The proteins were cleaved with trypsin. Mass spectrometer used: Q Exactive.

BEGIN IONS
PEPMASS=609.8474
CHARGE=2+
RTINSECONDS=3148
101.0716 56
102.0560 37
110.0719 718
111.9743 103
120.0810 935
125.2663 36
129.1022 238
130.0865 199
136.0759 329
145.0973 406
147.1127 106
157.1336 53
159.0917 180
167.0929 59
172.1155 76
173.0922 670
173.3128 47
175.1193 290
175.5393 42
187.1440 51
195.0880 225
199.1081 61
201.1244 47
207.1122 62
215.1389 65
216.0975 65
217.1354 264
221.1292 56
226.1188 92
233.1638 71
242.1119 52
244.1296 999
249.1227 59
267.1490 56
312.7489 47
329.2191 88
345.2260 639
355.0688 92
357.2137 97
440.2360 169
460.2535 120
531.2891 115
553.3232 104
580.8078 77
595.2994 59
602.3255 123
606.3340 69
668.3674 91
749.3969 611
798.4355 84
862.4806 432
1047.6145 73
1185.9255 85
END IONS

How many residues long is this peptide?
It has 12 residues.

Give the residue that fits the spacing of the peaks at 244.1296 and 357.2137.
Taking the difference yields 113.0841, in agreement with leucine or isoleucine (L/I), residue mass 113.0841.

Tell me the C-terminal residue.
The residue is arginine (R).

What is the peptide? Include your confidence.
TAALIFAAN(deam)GIR
Match probability: 99%

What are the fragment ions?
y1 = 175.1193; y3 = 345.2260; y4 = 460.2535; y5 = 531.2891; y6 = 602.3255; y7 = 749.3969; y8 = 862.4806; b2 = 173.0922; b3 = 244.1296; b4 = 357.2137; b3-H2O = 226.1188; a2 = 145.0973; a4 = 329.2191; F immonium = 120.0810